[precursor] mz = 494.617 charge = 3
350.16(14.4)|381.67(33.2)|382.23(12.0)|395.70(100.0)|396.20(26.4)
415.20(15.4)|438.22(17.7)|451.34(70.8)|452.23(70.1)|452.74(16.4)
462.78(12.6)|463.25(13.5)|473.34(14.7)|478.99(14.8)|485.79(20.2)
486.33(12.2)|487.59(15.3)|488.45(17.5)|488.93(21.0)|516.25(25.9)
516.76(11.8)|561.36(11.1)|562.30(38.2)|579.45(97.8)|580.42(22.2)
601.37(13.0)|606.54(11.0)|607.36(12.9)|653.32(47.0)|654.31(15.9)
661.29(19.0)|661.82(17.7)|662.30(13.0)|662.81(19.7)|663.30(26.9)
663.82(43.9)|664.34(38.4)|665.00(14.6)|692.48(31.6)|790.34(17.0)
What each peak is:
* 395.70 = b4++
* 415.20 = y4++
* 451.34 = y1+
* 488.93 = precursor-H2O+++
* 516.25 = b6++
* 561.36 = y2-H2O+
* 579.45 = y2+
* 580.42 = y2+ isotope
* 653.32 = b3+
* 654.31 = b3+ isotope
* 692.48 = y3+
* 790.34 = b4+
Leading candidate: [+304.2071]-STC[+57.0215]HLQK[+304.2071], confident
Formula: C51[13C]14H110N14[15N]4O18S; Matched intensity: 45%; Cleavages seen: 4 of 6; From protein: NACHT, LRR and PYD domains-containing protein 7 (NLRP7, Q8WX94); Protein positions: 702-708; Precursor neutral mass: 1480.829 Da

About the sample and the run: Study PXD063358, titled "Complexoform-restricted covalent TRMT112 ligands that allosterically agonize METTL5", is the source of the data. Species of origin: Homo sapiens. The sample: strain: Ramos; material: cells; extract: streptavidin enrichment of probe-labelled proteins (protein-directed ABPP); method: TMT multiplex, MS3, Orbitrap; multiplexed conditions: DMSO or competitors FWG-1A, FWG-1B, FWG-2A, FWG-2B (50 µM, 3 h) followed by alkyne probes FWG-3A, FWG-3B, FWG-4A, FWG-4B (10 µM, 1 h); fraction: 08. Peptides were produced with trypsin as the protease. Fragmented using CID. MS2 resolution: low (0.5 m/z tolerance).